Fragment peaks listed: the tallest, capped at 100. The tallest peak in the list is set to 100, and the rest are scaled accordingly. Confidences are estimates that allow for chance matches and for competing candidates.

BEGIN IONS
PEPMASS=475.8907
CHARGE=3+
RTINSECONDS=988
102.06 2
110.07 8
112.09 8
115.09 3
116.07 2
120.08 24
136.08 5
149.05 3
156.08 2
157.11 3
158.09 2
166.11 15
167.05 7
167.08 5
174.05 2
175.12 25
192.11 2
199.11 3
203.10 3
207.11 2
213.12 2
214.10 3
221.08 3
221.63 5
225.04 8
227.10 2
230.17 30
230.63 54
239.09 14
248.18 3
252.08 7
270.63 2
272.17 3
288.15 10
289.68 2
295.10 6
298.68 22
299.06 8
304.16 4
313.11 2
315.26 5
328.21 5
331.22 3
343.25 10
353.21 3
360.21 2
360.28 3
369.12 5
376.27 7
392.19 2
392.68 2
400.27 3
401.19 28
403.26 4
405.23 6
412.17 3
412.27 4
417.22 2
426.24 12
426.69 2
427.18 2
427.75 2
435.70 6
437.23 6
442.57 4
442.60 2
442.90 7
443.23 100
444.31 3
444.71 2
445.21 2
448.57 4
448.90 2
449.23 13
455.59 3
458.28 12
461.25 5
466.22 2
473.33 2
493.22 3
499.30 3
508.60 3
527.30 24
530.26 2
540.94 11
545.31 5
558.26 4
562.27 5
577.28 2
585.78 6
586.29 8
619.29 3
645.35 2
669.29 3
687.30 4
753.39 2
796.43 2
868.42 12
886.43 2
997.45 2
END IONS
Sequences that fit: {"[TMT6plex]-LDS[Phospho]PEDERR": "99%"}
Formula: C52[13C]4H94N16[15N]O24P
Monoisotopic mass: 1424.6500 Da
Explained intensity: 53%
Taxon: Danio rerio
Neutral mass: 1424.650 Da
Peak identities:
m/z 175.12: y1
m/z 331.22: y2
m/z 166.11: y2^2
m/z 230.63: y3^2
m/z 288.15: y4^2
m/z 401.19: y6^2
m/z 343.25: b1
m/z 458.28: b2
m/z 157.11: y1-18
m/z 158.09: y1-17
m/z 221.63: y3-18^2
m/z 558.26: y4-17
m/z 687.30: y5-17
m/z 392.19: y6-18^2
m/z 392.68: y6-17^2
m/z 435.70: y7-98^2
m/z 493.22: y8-98^2
m/z 527.30: b3-98
m/z 753.39: b5-98
m/z 868.42: b6-98
m/z 997.45: b7-98
m/z 577.28: b8-98^2
m/z 315.26: a1
m/z 443.23: precursor-98^3
m/z 199.11: internal PE-28
m/z 227.10: internal PE
m/z 102.06: imm. E
m/z 112.09: imm. R-17
m/z 230.17: cleaved tag

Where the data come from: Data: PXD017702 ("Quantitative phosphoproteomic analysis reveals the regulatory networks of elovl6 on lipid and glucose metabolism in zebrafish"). organism=Danio rerio. Sample details: material: liver; extract: IMAC phosphopeptide enrichment; tmt mix: wild type and elovl6 knockout livers. The protease used was trypsin. Recorded with HCD fragmentation (instrument: Q Exactive Plus).